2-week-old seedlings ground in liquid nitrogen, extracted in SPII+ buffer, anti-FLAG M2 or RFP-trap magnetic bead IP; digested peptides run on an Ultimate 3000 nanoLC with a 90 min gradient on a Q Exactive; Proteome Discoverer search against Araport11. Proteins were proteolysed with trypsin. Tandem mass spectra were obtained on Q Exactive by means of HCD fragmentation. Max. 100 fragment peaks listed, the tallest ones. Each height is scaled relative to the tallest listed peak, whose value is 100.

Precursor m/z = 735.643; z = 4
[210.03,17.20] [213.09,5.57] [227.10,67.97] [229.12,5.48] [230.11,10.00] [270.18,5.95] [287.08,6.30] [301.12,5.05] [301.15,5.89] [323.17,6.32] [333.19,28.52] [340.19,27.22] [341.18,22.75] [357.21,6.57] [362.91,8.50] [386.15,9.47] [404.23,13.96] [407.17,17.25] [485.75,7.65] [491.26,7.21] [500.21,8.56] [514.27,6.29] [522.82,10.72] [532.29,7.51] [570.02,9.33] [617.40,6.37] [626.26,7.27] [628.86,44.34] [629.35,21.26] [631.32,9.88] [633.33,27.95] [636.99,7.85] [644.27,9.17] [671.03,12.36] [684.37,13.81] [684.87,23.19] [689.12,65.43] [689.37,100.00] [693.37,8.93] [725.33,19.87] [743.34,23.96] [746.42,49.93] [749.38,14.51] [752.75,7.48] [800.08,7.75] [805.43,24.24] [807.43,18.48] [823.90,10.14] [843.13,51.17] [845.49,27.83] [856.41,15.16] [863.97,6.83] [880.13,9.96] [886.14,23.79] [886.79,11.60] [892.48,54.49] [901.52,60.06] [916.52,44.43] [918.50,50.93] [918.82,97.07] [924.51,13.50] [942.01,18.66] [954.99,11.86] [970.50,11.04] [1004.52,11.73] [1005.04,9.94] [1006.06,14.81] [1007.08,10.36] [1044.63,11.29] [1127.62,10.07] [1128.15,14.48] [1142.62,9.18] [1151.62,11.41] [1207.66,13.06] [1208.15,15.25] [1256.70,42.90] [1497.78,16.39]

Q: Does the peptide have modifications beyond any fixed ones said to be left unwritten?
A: Yes, modified as follows: carbamidomethylation on C6.

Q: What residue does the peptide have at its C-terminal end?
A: It is lysine (K).

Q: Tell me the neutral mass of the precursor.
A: 2938.543 Da, the result of (m/z minus 1.00728) times 4.

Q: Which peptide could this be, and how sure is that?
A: SVPELC[+57.0215]GSVKVGIVEEPDKAVLTQAWK [99%]

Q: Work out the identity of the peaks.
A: 213.09 int PD, 227.10 int PE, 229.12 int VE, 230.11 int TQ, 301.15 int TQA, 333.19 y(2)+, 340.19 int PEL, 341.18 int PDK, 404.23 y(3)+, 522.82 y(9)++, 532.29 y(4)+, 628.86 y(11)++, 633.33 y(5)+, 644.27 int PELC[+57.0215]GS, 671.03 y(18)+++, 684.37 y(12)-H2O++, 684.87 y(12)-NH3++, 689.12 y(25)++++, 689.37 y(25)++++ isotope, 693.37 y(12)++, 725.33 b(7)-H2O+, 743.34 b(7)+, 746.42 y(6)+, 749.38 y(13)-NH3++, 805.43 y(22)+++, 807.43 y(14)++, 843.13 y(23)+++, 845.49 y(7)+, 863.97 y(15)++, 886.14 y(24)+++, 892.48 y(16)++, 916.52 y(8)+, 918.50 y(25)+++, 918.82 y(25)+++ isotope, 942.01 y(17)++, 1006.06 y(18)++, 1044.63 y(9)+, 1127.62 y(21)++, 1142.62 y(10)-NH3+, 1207.66 y(22)++, 1256.70 y(11)+, 1497.78 y(13)-NH3+